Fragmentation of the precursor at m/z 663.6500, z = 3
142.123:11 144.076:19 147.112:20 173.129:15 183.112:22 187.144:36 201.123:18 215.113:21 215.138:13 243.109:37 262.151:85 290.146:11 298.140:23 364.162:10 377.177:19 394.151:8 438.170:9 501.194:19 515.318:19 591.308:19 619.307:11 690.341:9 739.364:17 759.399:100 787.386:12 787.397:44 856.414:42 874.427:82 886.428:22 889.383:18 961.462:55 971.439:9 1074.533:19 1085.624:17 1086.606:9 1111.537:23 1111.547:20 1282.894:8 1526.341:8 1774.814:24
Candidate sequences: {"LTPEHQGDPQFSDFKN[Deamidated]K": "likely, 75%"}
Precursor neutral mass: 1987.928 Da
Fragment matches: 147.112 -> y1 | 187.144 -> a2 | 215.138 -> b2 | 739.364 -> y6 | 886.428 -> y7 | 1111.537 -> y9 | 1774.814 -> y15

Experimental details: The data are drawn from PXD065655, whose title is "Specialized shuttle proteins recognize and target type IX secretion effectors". In terms of species, the sample is from Flavobacterium johnsoniae. Sample details: strain: CJ1827 (streptomycin-resistant derivative of ATCC 17061); material: cell lysate; medium: Casitone Yeast Extract (CYE); extract: anti-GFP co-immunoprecipitation after DSSO cross-linking. Protease used: trypsin. Measurements were performed with Q Exactive Plus as the instrument. Fragments with a clear isotope pattern were recalculated as singly charged ions.